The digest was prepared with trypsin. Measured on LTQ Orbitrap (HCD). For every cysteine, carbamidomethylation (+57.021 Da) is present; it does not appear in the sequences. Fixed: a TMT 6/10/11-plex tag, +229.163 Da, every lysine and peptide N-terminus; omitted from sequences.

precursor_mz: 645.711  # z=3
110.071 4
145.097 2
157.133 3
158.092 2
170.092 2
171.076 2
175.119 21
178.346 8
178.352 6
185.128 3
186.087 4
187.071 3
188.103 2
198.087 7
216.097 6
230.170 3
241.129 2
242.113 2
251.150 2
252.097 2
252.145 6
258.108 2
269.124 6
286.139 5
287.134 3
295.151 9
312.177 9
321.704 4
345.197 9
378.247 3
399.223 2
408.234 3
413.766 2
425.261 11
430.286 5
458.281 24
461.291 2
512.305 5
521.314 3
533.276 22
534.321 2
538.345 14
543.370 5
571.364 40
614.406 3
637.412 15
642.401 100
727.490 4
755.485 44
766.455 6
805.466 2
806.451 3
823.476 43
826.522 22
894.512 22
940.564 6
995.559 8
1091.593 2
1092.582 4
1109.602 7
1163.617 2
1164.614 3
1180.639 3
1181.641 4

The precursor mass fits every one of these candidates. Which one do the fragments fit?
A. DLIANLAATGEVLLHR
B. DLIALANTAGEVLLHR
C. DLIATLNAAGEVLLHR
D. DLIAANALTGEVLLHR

B: DLIALANTAGEVLLHR. How many b and y ions does each candidate match? 13 for A, 18 for B, 12 for C and 11 for D.

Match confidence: 99%
Fragment ions: 110.07 = imm H | 157.13 = int IA-CO | 158.09 = y1-NH3 | 175.12 = y1 | 185.13 = int IA | 186.09 = int AN | 187.07 = int GE | 188.10 = int NT-CO | 198.09 = int NT-H2O | 216.10 = int NT | 230.17 = intact tag | 251.15 = int LH | 258.11 = int AGE | 269.12 = int ANT-H2O | 286.14 = int GEV | 287.13 = int ANT | 295.15 = y2-NH3 | 312.18 = y2 | 345.20 = b1 | 399.22 = int GEVL | 408.23 = y3-NH3 | 425.26 = y3 | 430.29 = a2 | 458.28 = b2 | 521.31 = y4-NH3 | 538.35 = y4 | 543.37 = a3 | 571.36 = b3 | 614.41 = a4 | 637.41 = y5 | 642.40 = b4 | 727.49 = a5 | 755.49 = b5 | 766.46 = y6 | 805.47 = y7-H2O | 806.45 = y7-NH3 | 823.48 = y7 | 826.52 = b6 | 894.51 = y8 | 940.56 = b7 | 995.56 = y9 | 1091.59 = y10-H2O | 1092.58 = y10-NH3 | 1109.60 = y10 | 1163.62 = y11-NH3 | 1180.64 = y11 | 1181.64 = y11+i